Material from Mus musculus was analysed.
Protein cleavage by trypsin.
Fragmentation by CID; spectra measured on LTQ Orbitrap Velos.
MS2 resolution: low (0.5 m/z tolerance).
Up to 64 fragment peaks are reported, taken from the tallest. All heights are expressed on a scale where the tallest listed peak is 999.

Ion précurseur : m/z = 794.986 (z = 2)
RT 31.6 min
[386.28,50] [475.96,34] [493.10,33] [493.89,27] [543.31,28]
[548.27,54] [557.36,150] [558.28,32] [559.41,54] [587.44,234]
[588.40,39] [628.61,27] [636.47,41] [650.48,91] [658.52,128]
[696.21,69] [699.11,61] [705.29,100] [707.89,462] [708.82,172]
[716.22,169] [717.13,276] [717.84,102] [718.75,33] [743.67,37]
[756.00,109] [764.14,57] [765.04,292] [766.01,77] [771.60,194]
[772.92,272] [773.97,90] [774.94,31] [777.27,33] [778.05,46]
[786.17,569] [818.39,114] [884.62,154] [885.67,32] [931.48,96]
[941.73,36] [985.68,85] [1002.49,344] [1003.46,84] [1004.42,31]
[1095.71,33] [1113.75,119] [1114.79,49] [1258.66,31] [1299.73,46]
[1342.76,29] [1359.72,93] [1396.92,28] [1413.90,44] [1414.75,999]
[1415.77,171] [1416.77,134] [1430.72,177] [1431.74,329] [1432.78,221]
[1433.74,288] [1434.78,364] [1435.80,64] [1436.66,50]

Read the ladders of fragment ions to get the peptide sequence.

The precursor, m/z 794.986 with charge state 2+, has neutral mass 1587.957 Da.

y series (read from the C-terminus; start 19.018, water plus a proton):
y 705.29: +686.27 = unidentified residues
y 818.39: +113.10 = L/I
y 931.48: +113.09 = L/I
y 1002.49: +71.01 = A
Final y -> MH+: 586.47 = K(+229.16) with the terminal +229.16

From the N-terminus, the b series, with one proton (1.007) as its origin:
b1 587.44: +586.43 = K(+229.16) with the terminal +229.16
b2 658.52: +71.08 = A
b3 771.60: +113.08 = L/I
b4 884.62: +113.02 = L/I
b5 985.68: +101.06 = T
b6 1113.75: +128.07 = Q
b7 1299.73: +185.98 = W
b8 1414.75: +115.02 = D
Step from the last b ion to MH+ less water: 156.20 = R

For the matched peptide, [TMT6plex]-K[TMT6plex]AILTQWDR, the calculated mass is 1587.950 Da. Caveat: nothing in these steps tells L from I.

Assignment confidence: 0.99
Fragment ions:
ion	m/z
y5	705.29
y6	818.39
y7	931.48
y8	1002.49
b1	587.44
b2	658.52
b3	771.60
b4	884.62
b5	985.68
b6	1113.75
b6^2	557.36
b7	1299.73
b7^2	650.48
b8	1414.75
b8^2	707.89
b6-H2O	1095.71
b8-H2O	1396.92
a1	559.41
a3	743.67
parent-H2O^2	786.17
b1+i	588.40
b4+i	885.67
y8+i	1003.46
b6+i	1114.79
b8+i	1415.77